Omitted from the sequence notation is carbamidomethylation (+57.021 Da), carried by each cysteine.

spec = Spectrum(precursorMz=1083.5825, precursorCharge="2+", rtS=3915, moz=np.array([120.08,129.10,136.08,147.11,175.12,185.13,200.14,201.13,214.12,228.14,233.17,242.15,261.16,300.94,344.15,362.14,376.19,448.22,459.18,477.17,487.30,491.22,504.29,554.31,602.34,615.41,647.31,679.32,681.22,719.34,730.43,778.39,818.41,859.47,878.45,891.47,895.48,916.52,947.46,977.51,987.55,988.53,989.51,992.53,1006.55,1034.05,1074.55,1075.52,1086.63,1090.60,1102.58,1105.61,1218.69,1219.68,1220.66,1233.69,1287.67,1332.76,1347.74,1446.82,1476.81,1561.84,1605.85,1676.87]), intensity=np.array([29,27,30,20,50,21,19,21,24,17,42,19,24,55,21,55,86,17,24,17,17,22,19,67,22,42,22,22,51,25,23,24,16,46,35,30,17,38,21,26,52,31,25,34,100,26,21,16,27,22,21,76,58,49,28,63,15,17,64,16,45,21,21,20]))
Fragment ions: y(1) +R 175.12, y(4) +QWL 602.34, y(7) +SAV 859.47, y(8) +G 916.52, y(9) +A 987.55, y(10) +V 1086.63, y(11) +F 1233.69, y(12) +V 1332.76, y(14) +GS 1476.81, y(15) +E 1605.85, y(17)²⁺ +AL 895.48, y(19)²⁺ +NY 1034.05, b(2) +VN 214.12, b(4) +YA 448.22, p-H2O²⁺ 1074.55, internal VAG 228.14, imm. F 120.08, imm. Y 136.08
Possible sequences:
1) VNYALEGSVFVAGSAVQWLR | very high, 99%
Theoretical neutral mass: 2165.1269 Da
Precursor mass error: +10.8 ppm
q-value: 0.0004
Apparently also in the isolation window: KLFDLDDVELVFEDQALR (2+, m/z 1083.08): y(4) 487.30, b(4) 504.29, y(7) 878.45, y(9) 1090.60

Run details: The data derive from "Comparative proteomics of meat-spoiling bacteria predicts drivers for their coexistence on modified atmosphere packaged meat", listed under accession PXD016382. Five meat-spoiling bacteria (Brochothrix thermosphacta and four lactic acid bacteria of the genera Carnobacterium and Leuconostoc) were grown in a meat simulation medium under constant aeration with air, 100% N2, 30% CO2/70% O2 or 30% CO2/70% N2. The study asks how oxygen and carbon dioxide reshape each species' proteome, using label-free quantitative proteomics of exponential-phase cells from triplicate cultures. Recorded for this sample: material: bacterial cells; medium: meat simulation medium; time: exponential growth phase. The digesting enzyme was trypsin. Data were collected with HCD fragmentation on Q Exactive HF-X.